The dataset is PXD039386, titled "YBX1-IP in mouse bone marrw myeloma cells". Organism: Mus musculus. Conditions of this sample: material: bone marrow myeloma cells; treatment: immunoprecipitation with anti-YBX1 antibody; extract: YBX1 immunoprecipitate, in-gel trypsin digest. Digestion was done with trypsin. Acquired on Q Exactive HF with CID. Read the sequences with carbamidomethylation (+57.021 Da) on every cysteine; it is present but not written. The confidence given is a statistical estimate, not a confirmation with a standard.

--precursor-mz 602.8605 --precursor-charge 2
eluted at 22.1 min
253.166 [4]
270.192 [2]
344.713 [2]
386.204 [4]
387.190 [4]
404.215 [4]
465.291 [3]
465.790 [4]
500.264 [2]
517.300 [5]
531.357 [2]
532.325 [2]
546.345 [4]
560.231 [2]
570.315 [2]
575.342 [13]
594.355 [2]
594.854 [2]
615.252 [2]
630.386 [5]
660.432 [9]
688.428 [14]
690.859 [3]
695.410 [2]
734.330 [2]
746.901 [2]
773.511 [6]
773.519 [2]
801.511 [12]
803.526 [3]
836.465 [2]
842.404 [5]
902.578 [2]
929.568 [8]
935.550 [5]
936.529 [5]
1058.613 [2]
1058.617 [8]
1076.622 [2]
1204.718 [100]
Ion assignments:
1204.718	precursor
688.428	b6
575.342	b5
801.511	b7
660.432	a6
929.568	b8
517.300	y4
630.386	y5
404.215	y3
253.166	b2-17
387.190	y3-17
386.204	y3-18
465.291	b8^2
270.192	b2
344.713	b6^2
773.519	a7
1058.613	b9
594.854	precursor-17^2+i
532.325	internal PAHIL
594.355	precursor-17^2
Putative IDs:
#1 IRPAHILQEK: 99%
Molecular formula: C54H93N17O14; Explained intensity: 76%; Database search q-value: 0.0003; From protein: Eukaryotic translation initiation factor 3 subunit A (Eif3a, P23116); Location: 537-546; Termini: one end was not made by the enzyme; Order not shown by the fragments: I1-R2, P3-H5